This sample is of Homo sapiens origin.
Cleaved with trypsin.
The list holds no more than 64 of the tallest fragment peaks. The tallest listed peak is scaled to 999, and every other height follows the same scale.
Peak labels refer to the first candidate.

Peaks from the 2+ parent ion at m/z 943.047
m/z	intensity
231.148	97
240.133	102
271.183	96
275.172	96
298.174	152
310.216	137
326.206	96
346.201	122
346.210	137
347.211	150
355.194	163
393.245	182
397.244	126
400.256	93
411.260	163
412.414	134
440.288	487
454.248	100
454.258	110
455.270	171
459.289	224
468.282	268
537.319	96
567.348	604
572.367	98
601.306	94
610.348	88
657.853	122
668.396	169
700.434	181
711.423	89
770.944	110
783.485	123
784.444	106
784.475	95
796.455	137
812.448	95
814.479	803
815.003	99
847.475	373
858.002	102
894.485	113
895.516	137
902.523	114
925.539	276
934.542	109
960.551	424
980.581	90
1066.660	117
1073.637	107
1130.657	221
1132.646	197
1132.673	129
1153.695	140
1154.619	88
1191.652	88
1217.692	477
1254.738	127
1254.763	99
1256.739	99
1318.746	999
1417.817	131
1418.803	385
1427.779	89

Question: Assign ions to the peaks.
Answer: 275.172 y_3; 346.210 y_4; 459.289 y_5; 572.367 y_6; 700.434 y_7; 847.475 y_8; 960.551 y_9; 1073.637 y_10; 537.319 y_10(2+); 1130.657 y_11; 1217.692 y_12; 1318.746 y_13; 1417.817 y_14; 814.479 y_16(2+); 858.002 y_17(2+); 355.194 b_4; 468.282 b_5; 567.348 b_6; 668.396 b_7; 812.448 b_9; 925.539 b_10; 1066.660 y_11-CH4SO; 1153.695 y_12-CH4SO; 1254.738 y_13-CH4SO; 240.133 b_3-H2O; 440.288 a_5; 934.542 prec-NH3(2+); 298.174 int ISP; 397.244 int SPIV; 411.260 int ISPI

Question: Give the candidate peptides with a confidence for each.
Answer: GISPIVTSGLIM(+15.99)QLLAGAK
Estimated confidence: high
Other contenders: none close

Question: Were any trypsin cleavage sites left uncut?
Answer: No, none.